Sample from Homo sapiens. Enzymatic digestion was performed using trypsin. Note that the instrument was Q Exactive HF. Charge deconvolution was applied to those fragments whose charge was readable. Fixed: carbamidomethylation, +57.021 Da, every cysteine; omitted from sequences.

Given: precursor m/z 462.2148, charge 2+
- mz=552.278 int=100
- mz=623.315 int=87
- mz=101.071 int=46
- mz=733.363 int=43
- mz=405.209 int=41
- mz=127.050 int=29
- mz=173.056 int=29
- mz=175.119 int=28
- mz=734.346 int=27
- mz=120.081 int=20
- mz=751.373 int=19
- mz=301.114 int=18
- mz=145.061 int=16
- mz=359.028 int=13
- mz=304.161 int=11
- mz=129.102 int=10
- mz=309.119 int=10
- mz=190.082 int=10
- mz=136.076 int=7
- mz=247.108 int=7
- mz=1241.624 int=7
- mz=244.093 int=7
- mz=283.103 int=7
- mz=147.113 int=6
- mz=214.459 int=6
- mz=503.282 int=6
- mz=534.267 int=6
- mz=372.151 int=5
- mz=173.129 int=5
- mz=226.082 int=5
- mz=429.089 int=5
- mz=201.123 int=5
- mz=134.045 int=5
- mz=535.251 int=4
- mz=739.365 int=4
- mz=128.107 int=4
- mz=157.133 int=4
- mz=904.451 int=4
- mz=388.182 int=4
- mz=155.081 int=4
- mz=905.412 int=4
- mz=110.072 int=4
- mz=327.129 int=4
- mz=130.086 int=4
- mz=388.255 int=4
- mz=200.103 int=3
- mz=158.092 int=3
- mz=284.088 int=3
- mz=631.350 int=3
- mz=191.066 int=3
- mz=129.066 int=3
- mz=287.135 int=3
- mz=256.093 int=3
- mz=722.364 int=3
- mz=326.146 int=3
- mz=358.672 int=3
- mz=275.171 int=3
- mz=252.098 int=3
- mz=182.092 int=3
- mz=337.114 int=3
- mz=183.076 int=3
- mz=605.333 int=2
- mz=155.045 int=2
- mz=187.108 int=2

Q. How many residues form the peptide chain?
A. A total of 8 residues.

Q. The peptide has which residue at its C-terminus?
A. The residue is arginine (R).

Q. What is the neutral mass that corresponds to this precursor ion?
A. The value is 922.415 Da, the product of (m/z − 1.00728) and 2.

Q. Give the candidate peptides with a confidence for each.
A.
1) GDQAFTER - high, 99%

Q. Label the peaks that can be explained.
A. 552.278 [y4], 623.315 [y5], 101.071 [imm Q], 733.363 [y6-18], 405.209 [y3], 173.056 [b2], 175.119 [y1], 734.346 [y6-17], 120.081 [imm F], 751.373 [y6], 301.114 [b3], 145.061 [a2], 304.161 [y2], 244.093 [internal DQ], 283.103 [b3-18], 534.267 [y4-18], 372.151 [b4], 535.251 [y4-17], 388.182 [y3-17], 200.103 [internal QA], 158.092 [y1-17], 284.088 [b3-17], 287.135 [y2-17], 155.045 [b2-18]

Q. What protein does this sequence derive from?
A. MAP kinase-activated protein kinase 2 (MAPKAPK2, P49137), residues 154 to 161 (shared; other genes: 1).

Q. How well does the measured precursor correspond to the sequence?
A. The calculated m/z is 462.2145, so the error is +0.6 ppm.